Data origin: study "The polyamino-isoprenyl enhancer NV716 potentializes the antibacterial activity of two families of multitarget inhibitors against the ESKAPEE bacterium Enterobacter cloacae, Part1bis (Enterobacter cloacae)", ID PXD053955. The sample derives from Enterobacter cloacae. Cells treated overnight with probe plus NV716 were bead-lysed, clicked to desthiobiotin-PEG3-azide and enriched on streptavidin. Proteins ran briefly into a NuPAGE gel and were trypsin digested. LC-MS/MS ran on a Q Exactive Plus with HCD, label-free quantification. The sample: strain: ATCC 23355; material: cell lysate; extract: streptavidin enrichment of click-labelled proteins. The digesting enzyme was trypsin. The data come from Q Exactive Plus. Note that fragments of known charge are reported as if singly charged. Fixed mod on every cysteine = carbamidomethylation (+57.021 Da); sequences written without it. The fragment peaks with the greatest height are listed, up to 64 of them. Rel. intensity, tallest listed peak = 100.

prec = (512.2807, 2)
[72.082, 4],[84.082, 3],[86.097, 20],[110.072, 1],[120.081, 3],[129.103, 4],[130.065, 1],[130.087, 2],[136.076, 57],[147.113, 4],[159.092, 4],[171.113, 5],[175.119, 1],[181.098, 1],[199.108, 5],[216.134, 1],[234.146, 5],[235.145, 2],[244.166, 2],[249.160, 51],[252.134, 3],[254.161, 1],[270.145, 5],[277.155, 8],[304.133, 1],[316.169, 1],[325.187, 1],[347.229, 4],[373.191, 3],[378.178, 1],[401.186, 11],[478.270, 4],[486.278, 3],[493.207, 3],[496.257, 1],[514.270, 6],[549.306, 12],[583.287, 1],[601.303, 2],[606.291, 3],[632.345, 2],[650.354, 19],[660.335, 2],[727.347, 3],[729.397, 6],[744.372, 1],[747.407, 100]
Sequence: YLPTAMLSK - 0.99
Molecular formula: C47H78N10O13S | Bonds covered: 7 of 8 | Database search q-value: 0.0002 | Protein match: Thymidine phosphorylase (deoA, A0A7H8UCJ4) | Protein positions: 333-341 | Precursor neutral mass: 1022.547 Da | Residues the ladder does not order: Y1-L2
Fragment ions:
[72.082, 4] n/a,[84.082, 3] imm. K-NH3,[86.097, 20] imm. L/I,[110.072, 1] n/a,[120.081, 3] n/a,[129.103, 4] y(1)-H2O,[130.065, 1] n/a,[130.087, 2] y(1)-NH3,[136.076, 57] imm. Y,[147.113, 4] y(1),[159.092, 4] n/a,[171.113, 5] internal PT-CO,[175.119, 1] n/a,[181.098, 1] internal PT-H2O,[199.108, 5] internal PT,[216.134, 1] y(2)-H2O,[234.146, 5] y(2),[235.145, 2] n/a,[244.166, 2] n/a,[249.160, 51] a(2),[252.134, 3] internal PTA-H2O,[254.161, 1] n/a,[270.145, 5] internal PTA,[277.155, 8] b(2),[304.133, 1] internal TAM,[316.169, 1] internal AML,[325.187, 1] n/a,[347.229, 4] y(3),[373.191, 3] n/a,[378.178, 1] n/a,[401.186, 11] internal PTAM,[478.270, 4] y(4),[486.278, 3] n/a,[493.207, 3] n/a,[496.257, 1] n/a,[514.270, 6] internal PTAML,[549.306, 12] y(5),[583.287, 1] n/a,[601.303, 2] internal PTAMLS,[606.291, 3] n/a,[632.345, 2] y(6)-H2O,[650.354, 19] y(6),[660.335, 2] n/a,[727.347, 3] n/a,[729.397, 6] y(7)-H2O,[744.372, 1] n/a,[747.407, 100] y(7)